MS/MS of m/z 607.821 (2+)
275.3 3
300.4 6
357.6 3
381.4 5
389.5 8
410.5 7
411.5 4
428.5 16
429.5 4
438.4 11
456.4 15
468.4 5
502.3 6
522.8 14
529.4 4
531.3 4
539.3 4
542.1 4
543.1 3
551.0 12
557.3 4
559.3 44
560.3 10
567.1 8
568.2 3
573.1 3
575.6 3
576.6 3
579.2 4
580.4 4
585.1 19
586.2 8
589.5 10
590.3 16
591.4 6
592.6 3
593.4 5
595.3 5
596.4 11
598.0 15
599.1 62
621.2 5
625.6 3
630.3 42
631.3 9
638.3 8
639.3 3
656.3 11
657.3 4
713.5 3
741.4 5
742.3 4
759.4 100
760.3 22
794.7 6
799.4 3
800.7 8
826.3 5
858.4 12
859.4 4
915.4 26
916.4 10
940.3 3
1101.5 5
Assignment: LGEGVEAGLNGAK
Estimated confidence: 99%
Chemical formula: C51H87N15O19 | Backbone bonds with an ion: 10 of 12 | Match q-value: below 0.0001 | From protein: Apolipoprotein D (BEMITA_LOCUS13134, A0A9P0AN35) | Position in protein: 629-641 | Observed mass: 1213.627 Da | Stretches of unproven order: G11-K13
Explained peaks: 759.4 y8, 599.1 prec-H2O++, 559.3 y6, 630.3 y7, 915.4 y10, 760.3 y8 isotope, 585.1 b6, 456.4 b5, 522.8 y11++, 858.4 y9, 656.3 b7, 916.4 y10 isotope, 560.3 y6 isotope, 631.3 y7 isotope, 638.3 b7-H2O, 586.2 b6 isotope, 502.3 y5, 826.3 b9, 741.4 y8-H2O, 1101.5 y12, 657.3 b7 isotope, 859.4 y9 isotope, 275.3 y3, 639.3 b7-H2O isotope, 713.5 b8

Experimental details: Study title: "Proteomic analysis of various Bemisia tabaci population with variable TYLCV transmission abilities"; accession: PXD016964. The origin of the sample is Bemisia tabaci. The sample: material: whole adult insects; medium: cotton seedlings. Digestion was done with trypsin. Spectra were acquired on LTQ Orbitrap Velos. The fragment scans are low resolution (about ±0.5 m/z).